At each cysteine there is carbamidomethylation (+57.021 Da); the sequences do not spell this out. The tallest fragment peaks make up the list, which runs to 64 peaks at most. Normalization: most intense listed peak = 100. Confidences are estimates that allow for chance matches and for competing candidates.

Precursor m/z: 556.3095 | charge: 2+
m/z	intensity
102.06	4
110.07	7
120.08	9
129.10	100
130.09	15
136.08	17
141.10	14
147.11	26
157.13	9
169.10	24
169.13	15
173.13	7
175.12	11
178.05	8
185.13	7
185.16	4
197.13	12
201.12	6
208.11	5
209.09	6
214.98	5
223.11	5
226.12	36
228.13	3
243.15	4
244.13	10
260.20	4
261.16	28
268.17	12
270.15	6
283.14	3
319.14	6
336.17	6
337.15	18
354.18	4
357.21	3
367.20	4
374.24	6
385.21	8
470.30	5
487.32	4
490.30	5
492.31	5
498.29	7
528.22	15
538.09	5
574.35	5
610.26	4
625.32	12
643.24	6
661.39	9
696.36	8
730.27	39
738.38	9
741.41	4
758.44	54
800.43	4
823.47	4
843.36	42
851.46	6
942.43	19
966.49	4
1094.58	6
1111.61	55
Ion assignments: y1-H2O = 129.10, precursor = 1111.61, y7 = 758.44, y2 = 261.16, y1 = 147.11, b3-NH3 = 337.15, y1-NH3 = 130.09, y2-NH3 = 244.13, y6 = 661.39, b7 = 738.38, internal-PSSL = 385.21, internal-PSSLL = 498.29, y3 = 374.24, b8 = 851.46, b3-H2O = 336.17, y5 = 574.35, y4-NH3 = 470.30, y7-NH3 = 741.41, b3 = 354.18, y4 = 487.32, a8 = 823.47, y2-H2O = 243.15, y3-NH3 = 357.21
Matches:
- [Gln->pyro-Glu]-QNKPSSLLNK, 99%
Calculated mass: 1110.6033 Da; Mass error: +1.0 ppm; Share of listed intensity explained: 48%; Cleavages seen: 7 of 9; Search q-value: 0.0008

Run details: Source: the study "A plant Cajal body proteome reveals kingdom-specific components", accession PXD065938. Sample: Nicotiana benthamiana. Conditions of this sample: material: leaf; extract: streptavidin-enriched biotinylated proteins; treatment: biotin labelling; method: Q Exactive HF, top7; pooled peak list. Proteolysis: trypsin. Peaks come from MaxQuant's processed lists, in which most multiply charged fragments are given as 1+.